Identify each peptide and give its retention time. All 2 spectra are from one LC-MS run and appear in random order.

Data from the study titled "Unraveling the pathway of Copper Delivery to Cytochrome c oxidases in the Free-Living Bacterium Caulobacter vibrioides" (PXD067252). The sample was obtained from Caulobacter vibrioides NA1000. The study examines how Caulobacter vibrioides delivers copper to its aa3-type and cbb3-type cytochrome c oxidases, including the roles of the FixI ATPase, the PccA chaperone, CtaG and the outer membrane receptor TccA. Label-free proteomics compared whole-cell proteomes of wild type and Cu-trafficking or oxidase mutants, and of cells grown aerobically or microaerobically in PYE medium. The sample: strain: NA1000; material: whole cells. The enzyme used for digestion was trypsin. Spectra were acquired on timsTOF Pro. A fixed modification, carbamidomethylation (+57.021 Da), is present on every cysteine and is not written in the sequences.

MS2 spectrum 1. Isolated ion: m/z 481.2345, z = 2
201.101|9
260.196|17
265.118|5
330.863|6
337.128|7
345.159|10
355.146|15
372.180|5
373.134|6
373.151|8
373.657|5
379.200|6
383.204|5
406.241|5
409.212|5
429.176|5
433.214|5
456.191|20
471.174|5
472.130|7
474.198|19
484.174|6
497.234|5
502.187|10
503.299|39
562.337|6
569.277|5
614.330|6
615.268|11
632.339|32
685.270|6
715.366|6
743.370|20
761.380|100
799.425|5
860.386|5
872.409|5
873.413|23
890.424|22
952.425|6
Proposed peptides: {"AEEEGWLK": "near certain, 99%"}
Marked peaks:
260.20 y2
373.15 internal EGW
503.30 y4
614.33 y5-H2O
632.34 y5
743.37 y6-H2O
761.38 y6
872.41 y7-H2O
890.42 y7
RT: 26.8 min

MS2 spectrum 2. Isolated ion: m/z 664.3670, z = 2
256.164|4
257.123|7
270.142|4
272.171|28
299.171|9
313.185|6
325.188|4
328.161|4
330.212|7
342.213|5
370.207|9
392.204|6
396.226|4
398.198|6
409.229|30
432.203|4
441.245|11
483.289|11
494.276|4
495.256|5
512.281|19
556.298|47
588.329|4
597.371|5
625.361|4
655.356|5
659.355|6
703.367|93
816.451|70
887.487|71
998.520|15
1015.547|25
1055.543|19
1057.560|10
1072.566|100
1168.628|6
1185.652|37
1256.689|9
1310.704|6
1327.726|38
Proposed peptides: {"AAIGQALFFHPR": "near certain, 99%"}
Marked peaks:
256.16 b3
257.12 internal GQA
272.17 y2
299.17 internal IGQ
313.19 b4
370.21 internal AIGQ
392.20 y3-NH3
409.23 y3
432.20 internal FFH
441.25 b5
494.28 b6-H2O
495.26 b6-NH3
512.28 b6
556.30 y4
597.37 a7
625.36 b7
655.36 parent-H2O++
703.37 y5
816.45 y6
887.49 y7
998.52 y8-NH3
1015.55 y8
1055.54 y9-NH3
1072.57 y9
1168.63 y10-NH3
1185.65 y10
1256.69 y11
1327.73 parent
RT: 36.5 min